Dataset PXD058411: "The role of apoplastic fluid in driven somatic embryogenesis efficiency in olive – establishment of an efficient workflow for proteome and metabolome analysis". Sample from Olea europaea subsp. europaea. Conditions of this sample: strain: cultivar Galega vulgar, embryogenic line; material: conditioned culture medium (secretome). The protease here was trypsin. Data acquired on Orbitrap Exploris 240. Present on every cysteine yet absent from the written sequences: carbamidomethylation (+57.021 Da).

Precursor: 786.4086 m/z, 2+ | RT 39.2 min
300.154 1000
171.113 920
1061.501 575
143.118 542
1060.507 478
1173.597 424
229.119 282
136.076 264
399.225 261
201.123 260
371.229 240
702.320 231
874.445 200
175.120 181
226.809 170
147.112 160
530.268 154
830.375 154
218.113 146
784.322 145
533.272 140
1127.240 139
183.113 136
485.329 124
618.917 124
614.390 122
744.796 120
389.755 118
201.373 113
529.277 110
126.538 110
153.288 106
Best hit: AVEVIGEVNQWAEK
Conf.: 0.99
Calculated monoisotopic mass: 1570.7991 Da; Intensity explained: 66%; Order not fixed by the main ion series: A1-V2, G6-E7, V8-Q10, W11-E13
Fragment matches: 143.118 -> a2, 147.112 -> y1, 171.113 -> b2, 201.123 -> internal VE-CO, 229.119 -> internal VE, 300.154 -> b3, 371.229 -> a4, 399.225 -> b4, 533.272 -> y4, 874.445 -> y7, 1060.507 -> y9, 1061.501 -> y9 iso1, 1173.597 -> y10